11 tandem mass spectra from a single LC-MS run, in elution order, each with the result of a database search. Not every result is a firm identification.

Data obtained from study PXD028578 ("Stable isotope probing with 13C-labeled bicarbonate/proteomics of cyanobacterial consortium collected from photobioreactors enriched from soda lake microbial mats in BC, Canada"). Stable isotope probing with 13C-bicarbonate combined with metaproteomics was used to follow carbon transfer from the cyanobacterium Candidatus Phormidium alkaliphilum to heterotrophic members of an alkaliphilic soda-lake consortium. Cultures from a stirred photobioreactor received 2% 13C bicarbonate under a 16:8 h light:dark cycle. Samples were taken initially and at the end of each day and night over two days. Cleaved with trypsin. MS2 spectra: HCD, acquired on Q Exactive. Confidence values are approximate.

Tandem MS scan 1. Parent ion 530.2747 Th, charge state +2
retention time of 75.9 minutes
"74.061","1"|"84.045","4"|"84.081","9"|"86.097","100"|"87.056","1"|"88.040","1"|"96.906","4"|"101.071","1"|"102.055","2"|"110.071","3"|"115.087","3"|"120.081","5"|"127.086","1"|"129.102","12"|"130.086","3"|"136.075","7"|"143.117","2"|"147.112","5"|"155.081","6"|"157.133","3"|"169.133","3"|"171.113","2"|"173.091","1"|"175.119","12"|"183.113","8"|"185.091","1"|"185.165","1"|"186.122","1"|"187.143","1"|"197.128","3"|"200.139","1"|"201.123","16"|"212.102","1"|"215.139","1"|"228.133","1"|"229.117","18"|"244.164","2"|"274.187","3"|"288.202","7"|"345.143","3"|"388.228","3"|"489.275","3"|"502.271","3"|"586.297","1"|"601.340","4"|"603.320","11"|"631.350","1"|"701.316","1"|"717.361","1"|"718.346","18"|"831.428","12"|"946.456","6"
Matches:
* IDIN(deam)NTNVR: secure
Peak identities: 74.061 is immonium T | 86.097 is immonium L/I | 87.056 is immonium N | 88.040 is immonium D | 175.119 is y1 | 201.123 is a2 | 229.117 is b2 | 274.187 is y2 | 388.228 is y3 | 489.275 is y4 | 586.297 is y5-NH3 | 603.320 is y5 | 701.316 is y6-NH3 | 718.346 is y6 | 831.428 is y7 | 946.456 is y8

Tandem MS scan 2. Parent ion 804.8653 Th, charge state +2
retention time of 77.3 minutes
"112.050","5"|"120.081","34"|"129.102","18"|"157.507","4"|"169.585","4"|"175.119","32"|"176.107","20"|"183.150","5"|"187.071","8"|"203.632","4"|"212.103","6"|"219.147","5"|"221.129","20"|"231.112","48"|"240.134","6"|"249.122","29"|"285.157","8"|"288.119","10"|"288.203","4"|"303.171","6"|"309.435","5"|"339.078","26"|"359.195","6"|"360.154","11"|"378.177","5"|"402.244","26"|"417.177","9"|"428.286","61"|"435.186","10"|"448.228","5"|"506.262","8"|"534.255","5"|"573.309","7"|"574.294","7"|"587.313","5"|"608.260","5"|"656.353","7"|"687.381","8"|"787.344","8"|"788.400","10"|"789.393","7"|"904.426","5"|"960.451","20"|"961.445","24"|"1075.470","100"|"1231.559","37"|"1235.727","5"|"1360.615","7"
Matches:
* FTEGVN(deam)GDNTGNNLR: favoured
* FTEGVNGDNTGN(deam)NLR: outside chance
Too few site-determining ions to place the modification firmly.
Peak identities, assuming the first: 120.081 is immonium F | 175.119 is y1 | 187.071 is internal EG | 221.129 is a2 | 231.112 is b2-H2O | 249.122 is b2 | 288.119 is internal TEG | 288.203 is y2 | 360.154 is b3-H2O | 402.244 is y3 | 417.177 is b4-H2O | 435.186 is b4 | 506.262 is a5 | 534.255 is b5 | 573.309 is y5 | 656.353 is y6-H2O | 788.400 is y7 | 960.451 is y9 | 1075.470 is y10 | 1231.559 is y12 | 1360.615 is y13

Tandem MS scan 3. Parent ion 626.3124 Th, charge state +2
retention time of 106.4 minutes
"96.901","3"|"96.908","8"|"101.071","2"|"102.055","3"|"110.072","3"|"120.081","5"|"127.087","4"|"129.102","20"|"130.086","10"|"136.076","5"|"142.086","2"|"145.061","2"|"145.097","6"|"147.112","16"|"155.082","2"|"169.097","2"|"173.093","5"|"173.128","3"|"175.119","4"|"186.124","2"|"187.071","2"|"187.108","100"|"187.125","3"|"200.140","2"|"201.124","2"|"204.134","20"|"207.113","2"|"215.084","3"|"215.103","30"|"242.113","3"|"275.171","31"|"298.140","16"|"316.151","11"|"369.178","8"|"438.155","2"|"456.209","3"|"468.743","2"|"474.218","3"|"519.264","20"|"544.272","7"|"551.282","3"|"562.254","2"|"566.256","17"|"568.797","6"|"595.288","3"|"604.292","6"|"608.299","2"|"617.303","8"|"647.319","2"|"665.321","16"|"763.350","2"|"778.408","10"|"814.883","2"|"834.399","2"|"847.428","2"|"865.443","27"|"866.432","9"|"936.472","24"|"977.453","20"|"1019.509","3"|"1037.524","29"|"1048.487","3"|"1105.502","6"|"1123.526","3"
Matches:
* DVTASLVGPDAGK with a sodium ion in place of a proton (+21.982 Da); the site is not settled: probable
Peak identities: 127.087 is internal GP-CO | 129.102 is y1-H2O | 130.086 is y1-NH3 | 145.097 is internal TA-CO | 147.112 is y1 | 155.082 is internal GP | 173.093 is internal TA | 173.128 is internal VT-CO | 186.124 is y2-H2O | 187.108 is a2 | 201.124 is internal VT | 204.134 is y2 | 215.103 is b2 | 275.171 is y3 | 298.140 is b3-H2O | 316.151 is b3 | 369.178 is b4-H2O | 456.209 is b5-H2O | 468.743 is y10++ | 474.218 is b5 | 519.264 is y11++ | 566.256 is y6 | 568.797 is y12++ | 617.303 is parent-H2O++ | 647.319 is y7-H2O | 665.321 is y7 | 778.408 is y8 | 847.428 is y9-H2O | 865.443 is y9 | 936.472 is y10 | 977.453 is b10 | 1019.509 is y11-H2O | 1037.524 is y11 | 1048.487 is b11 | 1105.502 is b12

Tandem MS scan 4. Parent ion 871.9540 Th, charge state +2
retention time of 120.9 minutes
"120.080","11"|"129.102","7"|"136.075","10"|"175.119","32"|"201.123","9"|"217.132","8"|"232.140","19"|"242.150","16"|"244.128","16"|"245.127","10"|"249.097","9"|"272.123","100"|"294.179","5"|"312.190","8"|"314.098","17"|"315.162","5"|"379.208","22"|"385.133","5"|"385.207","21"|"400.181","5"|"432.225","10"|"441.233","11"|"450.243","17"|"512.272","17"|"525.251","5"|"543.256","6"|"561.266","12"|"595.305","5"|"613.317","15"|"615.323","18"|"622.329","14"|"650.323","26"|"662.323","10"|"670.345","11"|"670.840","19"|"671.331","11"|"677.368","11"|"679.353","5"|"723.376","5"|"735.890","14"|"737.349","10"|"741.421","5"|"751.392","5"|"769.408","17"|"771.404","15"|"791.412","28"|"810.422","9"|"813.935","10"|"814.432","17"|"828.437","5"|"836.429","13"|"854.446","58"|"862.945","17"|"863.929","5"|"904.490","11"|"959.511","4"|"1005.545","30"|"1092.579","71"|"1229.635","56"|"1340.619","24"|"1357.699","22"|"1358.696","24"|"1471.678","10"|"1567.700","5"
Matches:
* DGVIQHSTINNLAFGR as its M+1 isotope: secure
Peak identities: 120.080 is immonium F | 175.119 is y1 | 232.140 is y2 | 242.150 is internal IQ | 244.128 is a3 | 272.123 is b3 | 379.208 is y3 | 385.207 is b4 | 450.243 is y4 | 615.323 is y11++ | 622.329 is a6 | 650.323 is b6 | 670.345 is y12-H2O++ | 670.840 is y12-NH3++ | 677.368 is y6 | 679.353 is y12++ | 735.890 is y13++ | 737.349 is b7 | 791.412 is y7 | 813.935 is y15++ | 814.432 is y15++ isotope | 862.945 is parent-NH3++ | 904.490 is y8 | 1005.545 is y9 | 1092.579 is y10 | 1229.635 is y11 | 1357.699 is y12 | 1358.696 is y12 isotope

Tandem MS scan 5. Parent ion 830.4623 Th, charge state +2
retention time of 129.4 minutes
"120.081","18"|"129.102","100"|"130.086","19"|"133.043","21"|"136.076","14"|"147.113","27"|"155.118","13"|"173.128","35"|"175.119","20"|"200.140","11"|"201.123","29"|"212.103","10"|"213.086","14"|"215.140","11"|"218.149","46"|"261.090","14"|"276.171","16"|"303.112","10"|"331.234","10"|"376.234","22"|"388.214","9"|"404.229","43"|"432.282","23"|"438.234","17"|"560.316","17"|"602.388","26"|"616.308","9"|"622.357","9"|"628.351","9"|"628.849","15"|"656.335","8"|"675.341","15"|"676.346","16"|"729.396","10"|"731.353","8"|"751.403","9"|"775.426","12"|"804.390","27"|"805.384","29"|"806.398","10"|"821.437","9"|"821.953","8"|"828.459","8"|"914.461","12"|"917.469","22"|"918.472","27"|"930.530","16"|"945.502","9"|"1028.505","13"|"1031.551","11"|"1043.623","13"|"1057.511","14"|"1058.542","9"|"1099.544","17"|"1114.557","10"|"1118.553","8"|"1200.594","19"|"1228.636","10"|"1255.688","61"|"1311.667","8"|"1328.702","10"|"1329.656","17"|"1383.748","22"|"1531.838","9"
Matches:
* KFGAPDIVNDGITIAK as its M+1 isotope: secure
Peak identities: 120.081 is immonium F | 129.102 is y1-H2O | 130.086 is y1-NH3 | 147.113 is y1 | 200.140 is y2-H2O | 201.123 is y2-NH3 | 213.086 is internal PD | 215.140 is internal IT | 218.149 is y2 | 276.171 is b2 | 331.234 is y3 | 376.234 is a4 | 404.229 is b4 | 432.282 is y4 | 602.388 is y6 | 616.308 is b6 | 628.351 is y12++ | 628.849 is y12++ isotope | 656.335 is b13-NH3++ | 729.396 is b7 | 821.437 is parent-NH3++ | 828.459 is b8 | 930.530 is y9 | 1043.623 is y10 | 1114.557 is b11 | 1255.688 is y12 | 1311.667 is b13-NH3 | 1328.702 is b13 | 1383.748 is y14

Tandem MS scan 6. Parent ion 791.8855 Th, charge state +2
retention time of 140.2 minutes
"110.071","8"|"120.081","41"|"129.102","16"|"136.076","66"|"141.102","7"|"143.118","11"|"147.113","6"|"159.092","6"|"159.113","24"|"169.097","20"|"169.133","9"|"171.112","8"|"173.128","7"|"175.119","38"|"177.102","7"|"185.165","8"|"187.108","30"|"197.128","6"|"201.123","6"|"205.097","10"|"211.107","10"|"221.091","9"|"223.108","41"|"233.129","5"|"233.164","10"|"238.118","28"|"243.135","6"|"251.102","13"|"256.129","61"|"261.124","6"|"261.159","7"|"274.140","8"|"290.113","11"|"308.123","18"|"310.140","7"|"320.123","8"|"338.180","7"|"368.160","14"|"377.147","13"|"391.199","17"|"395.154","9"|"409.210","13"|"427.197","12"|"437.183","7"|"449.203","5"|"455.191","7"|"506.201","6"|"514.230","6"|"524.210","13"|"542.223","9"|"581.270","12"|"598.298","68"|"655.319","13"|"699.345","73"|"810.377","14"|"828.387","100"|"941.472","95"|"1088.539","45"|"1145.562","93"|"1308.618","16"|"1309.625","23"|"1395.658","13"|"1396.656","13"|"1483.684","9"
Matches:
* VSSYGFIETPYYR as its M+1 isotope: secure
Peak identities: 120.081 is immonium F | 136.076 is immonium Y | 159.113 is a2 | 169.097 is b2-H2O | 175.119 is y1 | 177.102 is internal GF-CO | 187.108 is b2 | 205.097 is internal GF | 221.091 is internal YG | 223.108 is internal SY-CO | 233.129 is internal PY-CO | 233.164 is internal FI-CO | 243.135 is internal IE | 251.102 is internal SY | 256.129 is b3-H2O | 261.124 is internal PY | 261.159 is internal FI | 274.140 is b3 | 290.113 is internal SYG-H2O | 308.123 is internal SYG | 338.180 is y2 | 368.160 is internal YGF | 395.154 is internal SSYG | 455.191 is internal SYGF | 581.270 is y4-NH3 | 598.298 is y4 | 699.345 is y5 | 810.377 is y6-H2O | 828.387 is y6 | 941.472 is y7 | 1088.539 is y8 | 1145.562 is y9 | 1308.618 is y10 | 1309.625 is y10 isotope | 1395.658 is y11 | 1396.656 is y11 isotope

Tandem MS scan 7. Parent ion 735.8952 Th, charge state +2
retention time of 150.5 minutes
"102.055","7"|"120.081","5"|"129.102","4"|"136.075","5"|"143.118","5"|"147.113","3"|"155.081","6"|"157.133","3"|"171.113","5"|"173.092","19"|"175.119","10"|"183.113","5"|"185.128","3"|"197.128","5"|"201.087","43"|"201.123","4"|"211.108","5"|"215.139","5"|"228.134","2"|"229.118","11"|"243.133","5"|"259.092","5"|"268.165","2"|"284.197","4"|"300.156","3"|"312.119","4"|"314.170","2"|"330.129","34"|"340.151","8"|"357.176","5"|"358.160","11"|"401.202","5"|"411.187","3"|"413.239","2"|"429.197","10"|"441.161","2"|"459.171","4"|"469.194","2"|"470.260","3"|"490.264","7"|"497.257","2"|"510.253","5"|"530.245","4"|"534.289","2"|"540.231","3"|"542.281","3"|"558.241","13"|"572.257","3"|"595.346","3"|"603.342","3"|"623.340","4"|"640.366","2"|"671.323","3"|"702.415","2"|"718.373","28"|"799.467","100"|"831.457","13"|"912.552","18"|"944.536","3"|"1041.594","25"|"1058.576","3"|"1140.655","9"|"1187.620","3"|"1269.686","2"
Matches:
* AEEVEIPVISVER as its M+1 isotope: secure
Peak identities: 102.055 is immonium E | 173.092 is a2 | 175.119 is y1 | 183.113 is internal IS-H2O | 197.128 is internal PV | 201.087 is b2 | 201.123 is internal IS | 211.108 is internal EV-H2O | 215.139 is internal EI-CO | 229.118 is internal EV | 243.133 is internal EI | 259.092 is internal EE | 312.119 is b3-H2O | 330.129 is b3 | 340.151 is internal EEV-H2O | 358.160 is internal EEV | 401.202 is a4 | 411.187 is b4-H2O | 429.197 is b4 | 490.264 is y4 | 530.245 is a5 | 540.231 is b5-H2O | 558.241 is b5 | 603.342 is y5 | 671.323 is b6 | 702.415 is y6 | 799.467 is y7 | 912.552 is y8 | 1041.594 is y9 | 1140.655 is y10

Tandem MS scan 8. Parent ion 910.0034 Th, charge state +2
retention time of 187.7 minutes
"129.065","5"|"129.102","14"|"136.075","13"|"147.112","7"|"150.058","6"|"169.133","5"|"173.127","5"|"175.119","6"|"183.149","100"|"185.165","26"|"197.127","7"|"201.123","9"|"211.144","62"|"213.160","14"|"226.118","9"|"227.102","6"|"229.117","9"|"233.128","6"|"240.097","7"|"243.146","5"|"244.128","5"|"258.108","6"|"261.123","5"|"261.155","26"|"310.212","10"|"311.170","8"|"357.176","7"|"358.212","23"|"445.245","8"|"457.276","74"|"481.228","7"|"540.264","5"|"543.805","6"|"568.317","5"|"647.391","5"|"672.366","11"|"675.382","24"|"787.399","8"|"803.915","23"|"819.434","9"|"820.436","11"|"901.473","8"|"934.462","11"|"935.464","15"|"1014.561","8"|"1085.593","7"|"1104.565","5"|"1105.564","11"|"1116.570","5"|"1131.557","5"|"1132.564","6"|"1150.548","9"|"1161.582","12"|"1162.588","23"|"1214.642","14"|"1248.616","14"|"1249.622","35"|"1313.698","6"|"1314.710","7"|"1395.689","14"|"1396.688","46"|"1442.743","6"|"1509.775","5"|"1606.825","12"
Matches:
* VIPIFSGGLDFSQPVNK as its M+1 isotope: probable
Peak identities: 129.102 is y1-H2O | 147.112 is y1 | 185.165 is a2 | 213.160 is b2 | 243.146 is y2-H2O | 244.128 is y2-NH3 | 261.155 is y2 | 310.212 is b3 | 311.170 is internal PVN | 358.212 is internal PIF | 445.245 is internal PIFS | 457.276 is y4 | 672.366 is y6 | 819.434 is y7 | 820.436 is y7 isotope | 934.462 is y8 | 935.464 is y8 isotope | 1104.565 is y10 | 1105.564 is y10 isotope | 1161.582 is y11 | 1162.588 is y11 isotope | 1248.616 is y12 | 1249.622 is y12 isotope | 1395.689 is y13 | 1396.688 is y13 isotope

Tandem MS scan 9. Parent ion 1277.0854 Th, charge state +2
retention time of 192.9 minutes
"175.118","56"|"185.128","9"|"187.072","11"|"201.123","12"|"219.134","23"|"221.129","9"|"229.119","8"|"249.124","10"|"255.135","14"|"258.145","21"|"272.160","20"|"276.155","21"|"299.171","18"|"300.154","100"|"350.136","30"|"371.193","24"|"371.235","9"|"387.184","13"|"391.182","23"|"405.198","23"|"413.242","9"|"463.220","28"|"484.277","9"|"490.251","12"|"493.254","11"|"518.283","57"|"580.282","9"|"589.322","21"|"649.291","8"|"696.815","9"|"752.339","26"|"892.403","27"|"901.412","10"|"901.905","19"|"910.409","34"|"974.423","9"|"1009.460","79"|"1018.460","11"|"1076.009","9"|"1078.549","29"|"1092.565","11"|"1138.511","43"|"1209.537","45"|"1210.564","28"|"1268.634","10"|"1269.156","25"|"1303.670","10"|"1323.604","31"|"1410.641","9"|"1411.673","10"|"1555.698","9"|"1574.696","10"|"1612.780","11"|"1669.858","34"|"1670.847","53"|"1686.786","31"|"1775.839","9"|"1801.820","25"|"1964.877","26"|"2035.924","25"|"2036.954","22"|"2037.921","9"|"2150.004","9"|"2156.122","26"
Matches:
* ANHGLSGDSAVEANSYLDYAIN(deam)ALS: secure
Peak identities: 185.128 is internal AI | 187.072 is internal N(deam)A | 201.123 is y2-H2O | 219.134 is y2 | 229.119 is internal VE | 258.145 is internal GLS | 272.160 is y3-H2O | 350.136 is internal DYA | 371.193 is internal AVEA | 387.184 is y4-H2O | 405.198 is y4 | 413.242 is internal IN(deam)AL | 463.220 is internal LDYA | 493.254 is b5 | 518.283 is y5 | 580.282 is b6 | 589.322 is y6 | 696.815 is b15-H2O++ | 752.339 is b8 | 892.403 is b10-H2O | 901.412 is b18++ | 910.409 is b10 | 974.423 is b19-NH3++ | 1009.460 is b11 | 1018.460 is b20++ | 1138.511 is b12 | 1209.537 is b13 | 1323.604 is b14 | 1410.641 is b15 | 1555.698 is b16-H2O | 1686.786 is b17 | 1801.820 is b18 | 1964.877 is b19 | 2035.924 is b20

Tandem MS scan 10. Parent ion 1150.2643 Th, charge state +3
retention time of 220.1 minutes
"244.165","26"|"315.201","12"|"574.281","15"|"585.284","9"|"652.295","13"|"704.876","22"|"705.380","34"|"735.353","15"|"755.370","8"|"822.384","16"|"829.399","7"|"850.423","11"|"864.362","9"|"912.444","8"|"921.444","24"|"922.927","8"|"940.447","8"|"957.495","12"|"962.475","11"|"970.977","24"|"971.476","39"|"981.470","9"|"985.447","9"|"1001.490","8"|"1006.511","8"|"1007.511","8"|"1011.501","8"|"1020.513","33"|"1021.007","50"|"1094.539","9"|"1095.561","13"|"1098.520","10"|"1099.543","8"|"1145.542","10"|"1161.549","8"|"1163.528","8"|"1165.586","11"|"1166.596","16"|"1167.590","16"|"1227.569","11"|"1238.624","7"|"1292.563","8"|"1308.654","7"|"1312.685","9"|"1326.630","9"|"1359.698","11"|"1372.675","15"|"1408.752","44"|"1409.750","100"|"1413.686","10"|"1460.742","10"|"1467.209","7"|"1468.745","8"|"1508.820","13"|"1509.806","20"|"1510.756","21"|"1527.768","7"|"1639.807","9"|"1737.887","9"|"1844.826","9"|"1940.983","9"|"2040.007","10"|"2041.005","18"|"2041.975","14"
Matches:
* EGDVLAFAHGFN(deam)IHFGQVVPPENVDVVMIAPK as its M+1 isotope: uncertain
* EGDVLAFAHGFNIHFGQ(deam)VVPPENVDVVMIAPK as its M+1 isotope: outside chance
Peak identities, assuming the first: 244.165 is y2 | 315.201 is y3 | 585.284 is b6 | 652.295 is internal PPENVD | 704.876 is y13++ | 705.380 is y13++ isotope | 755.370 is b14++ | 912.444 is b17-H2O++ | 921.444 is b17++ | 940.447 is b9 | 970.977 is b18++ | 971.476 is b18++ isotope | 1011.501 is b19-H2O++ | 1020.513 is b19++ | 1021.007 is b19++ isotope | 1372.675 is b13 | 1408.752 is y13 | 1409.750 is y13 isotope | 1510.756 is b28++ | 2040.007 is b19 | 2041.005 is b19 isotope

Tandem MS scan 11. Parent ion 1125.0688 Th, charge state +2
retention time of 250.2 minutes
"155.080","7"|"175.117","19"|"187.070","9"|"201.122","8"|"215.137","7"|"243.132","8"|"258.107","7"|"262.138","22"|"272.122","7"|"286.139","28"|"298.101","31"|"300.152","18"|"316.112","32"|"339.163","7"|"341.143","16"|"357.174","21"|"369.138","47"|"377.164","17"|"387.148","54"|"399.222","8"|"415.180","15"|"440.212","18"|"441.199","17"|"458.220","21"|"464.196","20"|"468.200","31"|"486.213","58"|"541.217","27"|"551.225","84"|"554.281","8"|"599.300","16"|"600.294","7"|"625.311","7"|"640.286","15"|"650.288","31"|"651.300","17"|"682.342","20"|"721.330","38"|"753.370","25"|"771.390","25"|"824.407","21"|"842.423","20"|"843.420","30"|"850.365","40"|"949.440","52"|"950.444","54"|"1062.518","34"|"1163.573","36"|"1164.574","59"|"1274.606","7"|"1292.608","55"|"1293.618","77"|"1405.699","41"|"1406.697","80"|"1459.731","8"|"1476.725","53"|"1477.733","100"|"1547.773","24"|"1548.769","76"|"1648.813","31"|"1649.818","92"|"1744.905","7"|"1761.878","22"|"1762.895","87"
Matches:
* EADAVLTAALETIVEAVSSDDK as its M+2 isotope: secure
Peak identities: 187.070 is internal AD | 215.137 is internal LT | 243.132 is internal LE | 258.107 is internal ADA | 262.138 is y2 | 286.139 is internal DAV | 298.101 is b3-H2O | 300.152 is internal VEA | 316.112 is b3 | 357.174 is internal ADAV | 369.138 is b4-H2O | 377.164 is y3 | 387.148 is b4 | 399.222 is internal DAVL | 458.220 is a5 | 464.196 is y4 | 468.200 is b5-H2O | 486.213 is b5 | 551.225 is y5 | 599.300 is b6 | 650.288 is y6 | 682.342 is b7-H2O | 721.330 is y7 | 753.370 is b8-H2O | 771.390 is b8 | 824.407 is b9-H2O | 842.423 is b9 | 843.420 is b9 isotope | 850.365 is y8 | 949.440 is y9 | 950.444 is y9 isotope | 1062.518 is y10 | 1163.573 is y11 | 1164.574 is y11 isotope | 1274.606 is y12-H2O | 1292.608 is y12 | 1293.618 is y12 isotope | 1405.699 is y13 | 1406.697 is y13 isotope | 1476.725 is y14 | 1477.733 is y14 isotope | 1547.773 is y15 | 1548.769 is y15 isotope | 1648.813 is y16 | 1649.818 is y16 isotope | 1761.878 is y17 | 1762.895 is y17 isotope